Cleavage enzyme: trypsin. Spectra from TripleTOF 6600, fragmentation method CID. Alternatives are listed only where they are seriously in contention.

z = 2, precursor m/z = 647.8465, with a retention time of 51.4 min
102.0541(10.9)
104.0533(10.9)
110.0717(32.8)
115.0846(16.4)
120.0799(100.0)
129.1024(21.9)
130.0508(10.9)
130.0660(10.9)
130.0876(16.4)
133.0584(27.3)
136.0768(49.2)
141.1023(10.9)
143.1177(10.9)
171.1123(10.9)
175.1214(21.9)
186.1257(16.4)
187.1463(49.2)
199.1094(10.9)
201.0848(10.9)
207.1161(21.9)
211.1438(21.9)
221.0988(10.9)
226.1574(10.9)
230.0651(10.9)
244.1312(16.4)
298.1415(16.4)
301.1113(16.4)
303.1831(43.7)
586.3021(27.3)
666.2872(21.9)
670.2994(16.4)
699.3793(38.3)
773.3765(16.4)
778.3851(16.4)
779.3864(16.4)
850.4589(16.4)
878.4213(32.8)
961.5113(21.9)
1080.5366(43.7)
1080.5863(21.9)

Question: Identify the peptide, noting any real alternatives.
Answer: TIFSFIAPDQR - 95%

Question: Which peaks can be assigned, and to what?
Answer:
120.0799  immonium F
175.1214  y1
187.1463  a2
303.1831  y2
586.3021  y5
699.3793  y6
1080.5366  y9

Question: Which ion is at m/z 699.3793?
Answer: mz=699.3793; ion=y6; description=the last 6 residues (IAPDQR), charge 1+